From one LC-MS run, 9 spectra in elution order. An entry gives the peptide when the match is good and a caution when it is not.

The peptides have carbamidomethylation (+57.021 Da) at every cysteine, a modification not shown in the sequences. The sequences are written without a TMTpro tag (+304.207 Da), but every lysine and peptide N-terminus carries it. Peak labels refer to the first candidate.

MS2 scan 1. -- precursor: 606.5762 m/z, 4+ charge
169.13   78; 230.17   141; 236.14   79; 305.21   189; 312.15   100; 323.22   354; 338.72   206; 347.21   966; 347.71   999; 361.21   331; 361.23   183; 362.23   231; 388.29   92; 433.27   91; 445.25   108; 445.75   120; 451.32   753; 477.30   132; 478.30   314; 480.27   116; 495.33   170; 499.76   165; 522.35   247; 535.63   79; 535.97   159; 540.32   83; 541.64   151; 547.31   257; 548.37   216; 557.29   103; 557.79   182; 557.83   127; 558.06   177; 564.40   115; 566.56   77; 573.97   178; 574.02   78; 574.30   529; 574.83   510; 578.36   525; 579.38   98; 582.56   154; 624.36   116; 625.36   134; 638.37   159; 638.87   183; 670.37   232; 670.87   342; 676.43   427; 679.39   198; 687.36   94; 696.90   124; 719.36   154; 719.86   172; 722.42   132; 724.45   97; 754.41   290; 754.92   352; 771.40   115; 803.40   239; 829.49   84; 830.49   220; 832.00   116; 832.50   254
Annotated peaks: 451.32: y1 | 579.38: y2 | 676.43: y3 | 338.72: y3^2+ | 433.27: b1 | 547.31: b2 | 696.90: b8-H3PO4^2+ | 305.21: cleaved tag
Assignment: QNLS(ph)GSKSPCPQK [30%] / QNLSGSKS(ph)PCPQK [20%] / QNLSGS(ph)KSPCPQK [5%]
Positional isomers that this scan does not fully resolve.

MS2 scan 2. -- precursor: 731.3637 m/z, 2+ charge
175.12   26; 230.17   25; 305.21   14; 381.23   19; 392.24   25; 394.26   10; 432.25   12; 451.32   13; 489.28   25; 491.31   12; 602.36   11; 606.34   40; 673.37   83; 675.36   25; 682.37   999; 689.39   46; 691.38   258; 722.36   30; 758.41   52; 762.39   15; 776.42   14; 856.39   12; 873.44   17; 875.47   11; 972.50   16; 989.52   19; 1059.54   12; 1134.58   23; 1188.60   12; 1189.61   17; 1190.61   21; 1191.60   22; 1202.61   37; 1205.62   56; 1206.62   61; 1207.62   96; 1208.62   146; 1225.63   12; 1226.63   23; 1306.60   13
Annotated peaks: 175.12: y1 | 432.25: y4 | 489.28: y5 | 602.36: y6 | 689.39: y7 | 856.39: y8 | 392.24: b1 | 491.31: b2 | 606.34: b3 | 758.41: y8-H3PO4 | 873.44: y9-H3PO4 | 972.50: y10-H3PO4 | 675.36: b4-H3PO4 | 762.39: b5-H3PO4 | 875.47: b6-H3PO4 | 989.52: b8-H3PO4 | 682.37: prec-H3PO4^2+ | 722.36: prec-H2O^2+ | 305.21: cleaved tag
Assignment: SVDS(ph)SLGGLSR [98%]
Elemental formula: C51[13C]7H102N15[15N]2O24P
Share of listed intensity explained: 59%
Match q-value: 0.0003

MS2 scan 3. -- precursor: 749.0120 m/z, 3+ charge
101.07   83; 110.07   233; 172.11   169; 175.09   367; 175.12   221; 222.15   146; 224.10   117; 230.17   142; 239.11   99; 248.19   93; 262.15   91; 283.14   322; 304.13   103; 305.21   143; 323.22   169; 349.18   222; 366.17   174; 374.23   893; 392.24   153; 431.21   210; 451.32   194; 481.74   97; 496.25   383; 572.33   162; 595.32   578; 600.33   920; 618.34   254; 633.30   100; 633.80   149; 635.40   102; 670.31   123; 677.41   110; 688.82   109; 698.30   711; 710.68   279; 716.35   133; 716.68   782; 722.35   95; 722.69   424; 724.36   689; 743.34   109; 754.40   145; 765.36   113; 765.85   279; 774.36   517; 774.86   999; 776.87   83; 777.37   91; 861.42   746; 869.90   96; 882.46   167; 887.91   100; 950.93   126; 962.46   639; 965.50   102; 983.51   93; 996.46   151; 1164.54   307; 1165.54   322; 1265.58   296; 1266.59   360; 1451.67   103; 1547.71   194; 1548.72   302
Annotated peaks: no ion series assigned
Assignment: unassigned

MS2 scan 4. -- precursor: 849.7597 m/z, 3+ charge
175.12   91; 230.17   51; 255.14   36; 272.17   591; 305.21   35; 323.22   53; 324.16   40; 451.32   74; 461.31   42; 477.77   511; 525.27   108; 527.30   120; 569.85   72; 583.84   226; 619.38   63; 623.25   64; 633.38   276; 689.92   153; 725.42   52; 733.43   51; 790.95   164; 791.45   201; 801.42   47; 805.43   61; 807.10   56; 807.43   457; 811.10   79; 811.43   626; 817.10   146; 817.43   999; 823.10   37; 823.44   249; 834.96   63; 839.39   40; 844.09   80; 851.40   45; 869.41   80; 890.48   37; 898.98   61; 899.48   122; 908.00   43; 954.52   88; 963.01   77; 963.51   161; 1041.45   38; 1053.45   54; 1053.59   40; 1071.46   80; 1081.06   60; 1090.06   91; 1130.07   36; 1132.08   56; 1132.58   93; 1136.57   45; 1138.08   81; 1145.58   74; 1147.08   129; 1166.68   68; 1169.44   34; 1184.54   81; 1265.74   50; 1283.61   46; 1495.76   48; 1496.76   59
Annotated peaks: 175.12: y1 | 272.17: y2 | 623.25: y5 | 1169.44: y10 | 461.31: b1 | 954.52: b6 | 477.77: b6^2+ | 1053.59: b7 | 527.30: b7^2+ | 1166.68: b8 | 583.84: b8^2+ | 1265.74: b9 | 633.38: b9^2+ | 689.92: b10^2+ | 733.43: b11^2+ | 790.95: b12^2+ | 898.98: b14^2+ | 963.01: b15^2+ | 255.14: y2-NH3 | 525.27: y5-H3PO4 | 869.41: y8-H3PO4 | 1071.46: y10-H3PO4 | 1184.54: y11-H3PO4 | 1283.61: y12-H3PO4 | 1495.76: y14-H3PO4 | 725.42: b4-NH3 | 817.10: prec-H3PO4^3+ | 844.09: prec-NH3^3+ | 305.21: cleaved tag | 791.45: b12^2+ iso1 | 899.48: b14^2+ iso1 | 963.51: b15^2+ iso1 | 1496.76: y14-H3PO4 iso1
Assignment: RPPSPDVIVLSDSEQPSS(ph)PR [95%]
Elemental formula: C100[13C]7H177N28[15N]2O39P
Share of listed intensity explained: 51%

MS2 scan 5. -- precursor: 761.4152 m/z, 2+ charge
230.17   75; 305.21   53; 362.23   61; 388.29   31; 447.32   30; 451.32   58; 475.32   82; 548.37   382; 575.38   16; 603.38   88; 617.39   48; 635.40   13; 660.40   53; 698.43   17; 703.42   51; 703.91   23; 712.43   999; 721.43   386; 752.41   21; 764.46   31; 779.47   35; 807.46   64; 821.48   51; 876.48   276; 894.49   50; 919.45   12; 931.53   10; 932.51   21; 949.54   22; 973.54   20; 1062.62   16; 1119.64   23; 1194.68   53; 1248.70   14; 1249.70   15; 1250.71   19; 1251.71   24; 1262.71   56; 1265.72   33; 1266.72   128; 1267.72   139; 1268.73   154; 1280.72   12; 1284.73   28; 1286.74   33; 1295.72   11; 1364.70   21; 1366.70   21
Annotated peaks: 451.32: y1 | 548.37: y2 | 919.45: y5 | 362.23: b1 | 475.32: b2 | 603.38: b3 | 660.40: b4 | 807.46: b5 | 617.39: y3-H3PO4 | 764.46: y4-H3PO4 | 821.48: y5-H3PO4 | 949.54: y6-H3PO4 | 1062.62: y7-H3PO4 | 876.48: b6-H3PO4 | 973.54: b7-H3PO4 | 447.32: a2 | 575.38: a3 | 779.47: a5 | 712.43: prec-H3PO4^2+ | 752.41: prec-H2O^2+ | 305.21: cleaved tag
Assignment: GLQGFS(ph)PK [98%]
Elemental formula: C54[13C]14H111N12[15N]4O20P
Share of listed intensity explained: 62%
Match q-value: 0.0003

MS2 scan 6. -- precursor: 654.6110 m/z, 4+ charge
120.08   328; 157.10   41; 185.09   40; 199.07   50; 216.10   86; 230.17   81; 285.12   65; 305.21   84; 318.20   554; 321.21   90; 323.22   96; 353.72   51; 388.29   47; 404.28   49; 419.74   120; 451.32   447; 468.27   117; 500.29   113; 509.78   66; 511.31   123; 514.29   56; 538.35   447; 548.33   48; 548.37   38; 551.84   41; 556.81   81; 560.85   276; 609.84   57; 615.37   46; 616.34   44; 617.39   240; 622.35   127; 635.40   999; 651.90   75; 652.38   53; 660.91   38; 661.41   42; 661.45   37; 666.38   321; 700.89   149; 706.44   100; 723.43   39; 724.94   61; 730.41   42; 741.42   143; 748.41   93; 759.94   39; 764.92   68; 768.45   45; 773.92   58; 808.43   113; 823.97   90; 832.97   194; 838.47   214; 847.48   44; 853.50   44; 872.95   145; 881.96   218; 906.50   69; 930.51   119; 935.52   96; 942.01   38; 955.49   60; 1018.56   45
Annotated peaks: 451.32: y1 | 538.35: y2 | 635.40: y3 | 318.20: y3^2+ | 706.44: y4 | 353.72: y4^2+ | 853.50: y5 | 609.84: b5^2+ | 666.38: b6^2+ | 773.92: b8^2+ | 881.96: b10^2+ | 955.49: b11^2+ | 617.39: y3-H2O | 511.31: b4-H3PO4^2+ | 560.85: b5-H3PO4^2+ | 660.91: b7-H3PO4^2+ | 700.89: b7-H2O^2+ | 724.94: b8-H3PO4^2+ | 764.92: b8-H2O^2+ | 768.45: b9-H3PO4^2+ | 808.43: b9-H2O^2+ | 832.97: b10-H3PO4^2+ | 872.95: b10-H2O^2+ | 906.50: b11-H3PO4^2+ | 157.10: internal-PS-CO | 185.09: internal-PS | 216.10: internal-SQ | 120.08: imm(F) | 305.21: cleaved tag | 661.41: b7-H3PO4^2+ iso1
Assignment: NKTS(ph)VISQSEFAPSK [70%] / NKT(ph)SVISQSEFAPSK [25%]
Positional isomers that this scan does not fully resolve.

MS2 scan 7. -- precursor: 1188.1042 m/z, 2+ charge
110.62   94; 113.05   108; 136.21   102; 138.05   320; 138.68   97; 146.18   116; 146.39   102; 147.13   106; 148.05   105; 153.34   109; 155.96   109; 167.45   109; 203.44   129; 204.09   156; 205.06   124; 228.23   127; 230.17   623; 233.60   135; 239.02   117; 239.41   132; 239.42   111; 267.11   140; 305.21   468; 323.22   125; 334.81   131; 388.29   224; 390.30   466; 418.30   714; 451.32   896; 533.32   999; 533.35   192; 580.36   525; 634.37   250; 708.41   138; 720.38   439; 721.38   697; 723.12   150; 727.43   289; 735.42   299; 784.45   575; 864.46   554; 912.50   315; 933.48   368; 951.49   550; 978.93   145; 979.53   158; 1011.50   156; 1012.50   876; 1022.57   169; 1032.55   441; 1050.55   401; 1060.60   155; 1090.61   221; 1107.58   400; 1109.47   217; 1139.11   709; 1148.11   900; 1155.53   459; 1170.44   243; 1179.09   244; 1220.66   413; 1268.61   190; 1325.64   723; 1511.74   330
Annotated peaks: 451.32: y1 | 580.36: y2 | 727.43: y3 | 784.45: y4 | 912.50: y5 | 1155.53: y6 | 1268.61: y7 | 1325.64: y8 | 1511.74: y10 | 418.30: b1 | 533.32: b2 | 634.37: b3 | 735.42: b4 | 864.46: b5 | 951.49: b6 | 1050.55: b7 | 1107.58: b8 | 1220.66: b9 | 933.48: b6-H2O | 1032.55: b7-H2O | 390.30: a1 | 1022.57: a7 | 1139.11: prec-H3PO4^2+ | 1179.09: prec-H2O^2+ | 305.21: cleaved tag
Assignment: LDTTESVGIY(ph)QGFEK [99%]
Elemental formula: C91[13C]14H166N19[15N]4O36P
Share of listed intensity explained: 58%
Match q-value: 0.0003

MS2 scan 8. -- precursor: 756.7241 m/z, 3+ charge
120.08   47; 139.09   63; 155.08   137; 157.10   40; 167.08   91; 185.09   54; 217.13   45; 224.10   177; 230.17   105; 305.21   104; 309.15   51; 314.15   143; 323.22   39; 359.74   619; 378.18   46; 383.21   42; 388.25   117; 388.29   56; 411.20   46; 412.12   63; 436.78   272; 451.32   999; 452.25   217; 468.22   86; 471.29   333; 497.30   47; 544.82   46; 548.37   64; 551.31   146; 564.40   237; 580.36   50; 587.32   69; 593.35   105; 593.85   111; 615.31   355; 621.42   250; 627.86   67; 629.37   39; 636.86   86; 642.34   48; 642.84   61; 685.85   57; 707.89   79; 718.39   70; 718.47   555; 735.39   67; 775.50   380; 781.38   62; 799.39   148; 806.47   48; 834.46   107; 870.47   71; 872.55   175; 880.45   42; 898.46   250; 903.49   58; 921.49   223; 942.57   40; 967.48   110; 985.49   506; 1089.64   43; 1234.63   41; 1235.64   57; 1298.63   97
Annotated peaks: 451.32: y1 | 564.40: y2 | 621.42: y3 | 718.47: y4 | 359.74: y4^2+ | 775.50: y5 | 388.25: y5^2+ | 872.55: y6 | 436.78: y6^2+ | 642.34: y9^2+ | 685.85: y10^2+ | 452.25: b1 | 615.31: b2 | 799.39: b4 | 898.46: b5 | 985.49: b6 | 471.29: y7-H3PO4^2+ | 544.82: y8-H3PO4^2+ | 593.35: y9-H3PO4^2+ | 636.86: y10-H3PO4^2+ | 551.31: b2-CH4SO | 735.39: b4-CH4SO | 781.38: b4-H2O | 834.46: b5-CH4SO | 880.45: b5-H2O | 921.49: b6-CH4SO | 967.48: b6-H2O | 1298.63: b9-H3PO4 | 587.32: a2 | 870.47: a5 | 155.08: internal-PG | 157.10: internal-PS-CO | 167.08: internal-PS-H2O | 185.09: internal-PS | 309.15: internal-PGPG | 412.12: internal-PFS(ph) | 120.08: imm(F) | 305.21: cleaved tag | 593.85: y9-H3PO4^2+ iso1 | 642.84: y9^2+ iso1
Assignment: M(ox)YPSVSPFS(ph)PGPGIK [98%]
Elemental formula: C89[13C]14H161N18[15N]4O30PS
Share of listed intensity explained: 83%
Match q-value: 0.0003

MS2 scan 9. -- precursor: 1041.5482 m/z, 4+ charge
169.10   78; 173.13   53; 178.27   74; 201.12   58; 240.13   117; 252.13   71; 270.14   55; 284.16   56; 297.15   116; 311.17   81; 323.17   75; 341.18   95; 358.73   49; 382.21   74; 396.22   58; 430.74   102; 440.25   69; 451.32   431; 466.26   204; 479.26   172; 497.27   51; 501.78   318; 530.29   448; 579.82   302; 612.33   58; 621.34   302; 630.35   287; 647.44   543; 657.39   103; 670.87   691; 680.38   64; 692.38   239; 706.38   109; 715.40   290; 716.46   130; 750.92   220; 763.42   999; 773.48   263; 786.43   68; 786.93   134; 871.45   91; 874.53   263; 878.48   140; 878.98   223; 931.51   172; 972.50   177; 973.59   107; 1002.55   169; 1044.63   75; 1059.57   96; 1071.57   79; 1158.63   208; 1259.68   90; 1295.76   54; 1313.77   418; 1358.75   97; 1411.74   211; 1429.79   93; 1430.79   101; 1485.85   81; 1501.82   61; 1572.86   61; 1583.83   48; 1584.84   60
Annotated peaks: 451.32: y1 | 647.44: y3 | 871.45: y5 | 972.50: y6 | 1071.57: y7 | 1411.74: y11 | 706.38: y11^2+ | 1583.83: y13 | 692.38: b4 | 763.42: b5 | 931.51: b7 | 1002.55: b8 | 1059.57: b9 | 1158.63: b10 | 1259.68: b11 | 1358.75: b12 | 1429.79: b13 | 716.46: y4-H3PO4 | 358.73: y4-H3PO4^2+ | 773.48: y5-H3PO4 | 874.53: y6-H3PO4 | 973.59: y7-H3PO4 | 1044.63: y8-H3PO4 | 1313.77: y11-H3PO4 | 657.39: y11-H3PO4^2+ | 1485.85: y13-H3PO4 | 169.10: internal-AP | 173.13: internal-VT-CO | 201.12: internal-VT | 240.13: internal-APA | 252.13: internal-TAP-H2O | 270.14: internal-TAP | 297.15: internal-QAP | 311.17: internal-APAA | 341.18: internal-TAPA | 396.22: internal-PAAGV | 440.25: internal-PATAV | 497.27: internal-PAAGVT | 1430.79: b13 iso1 | 1584.84: y13 iso1
Assignment: SATQAPAAGVTVAAATTSTMSTVTVTAPATAVTGS(ph)PVK [90%]
Elemental formula: C163[13C]14H303N42[15N]4O63PS
Share of listed intensity explained: 59%
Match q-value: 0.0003

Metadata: Sample conditions: fraction: 6. The sample was digested using trypsin. The fragments were produced by HCD.